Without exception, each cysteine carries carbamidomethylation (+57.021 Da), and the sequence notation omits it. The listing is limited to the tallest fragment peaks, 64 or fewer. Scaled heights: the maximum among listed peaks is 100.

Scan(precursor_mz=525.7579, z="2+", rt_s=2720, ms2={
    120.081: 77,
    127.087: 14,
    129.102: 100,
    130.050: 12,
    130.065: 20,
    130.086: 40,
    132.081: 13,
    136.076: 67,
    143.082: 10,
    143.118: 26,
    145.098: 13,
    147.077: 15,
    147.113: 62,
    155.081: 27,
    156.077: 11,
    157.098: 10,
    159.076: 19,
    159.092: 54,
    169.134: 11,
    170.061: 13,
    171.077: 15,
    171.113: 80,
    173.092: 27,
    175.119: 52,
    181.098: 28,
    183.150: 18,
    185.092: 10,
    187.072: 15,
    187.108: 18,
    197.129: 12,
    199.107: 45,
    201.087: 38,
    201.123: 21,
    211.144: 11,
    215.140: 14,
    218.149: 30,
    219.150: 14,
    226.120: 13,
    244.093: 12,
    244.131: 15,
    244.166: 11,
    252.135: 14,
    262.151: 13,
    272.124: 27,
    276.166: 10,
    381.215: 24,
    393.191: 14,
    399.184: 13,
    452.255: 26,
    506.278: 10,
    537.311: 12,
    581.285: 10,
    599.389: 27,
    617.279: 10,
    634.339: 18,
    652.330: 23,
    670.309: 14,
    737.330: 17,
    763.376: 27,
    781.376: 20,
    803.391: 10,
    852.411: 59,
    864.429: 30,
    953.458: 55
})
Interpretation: PTAEAEAYAK, 99%
Modifications: none | Formula: C46H71N11O17 | Error: -1.6 ppm | Share of listed intensity explained: 56% | Bond coverage: 9 of 9 | Protein: GTP-binding protein of the rab/ypt (YPT52, A0ABP0DQ83) | Residues: 147-156 | Specificity: one end was not made by the enzyme | Order not fixed by the main ion series: none
Matched peaks:
- y(1)-H2O, 129.102
- y(1)-NH3, 130.086
- immonium Y, 136.076
- internal TA-CO, 145.098
- y(1), 147.113
- internal TA-H2O, 155.081
- a(2), 171.113
- internal TA, 173.092
- b(2)-H2O, 181.098
- b(2), 199.107
- internal AE, 201.087
- y(2)-NH3, 201.123
- y(2), 218.149
- b(3)-H2O, 252.135
- internal AEA, 272.124
- y(3), 381.215
- b(4), 399.184
- y(4), 452.255
- y(5), 581.285
- y(6), 652.330
- b(7), 670.309
- y(7)-H2O, 763.376
- y(7), 781.376
- y(8), 852.411
- y(9), 953.458

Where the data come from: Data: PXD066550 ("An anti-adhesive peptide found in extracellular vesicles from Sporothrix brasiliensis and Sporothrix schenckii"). The material is from Sporothrix sp. Digest: trypsin. Acquisition details: instrument Orbitrap Exploris 480, fragmentation HCD.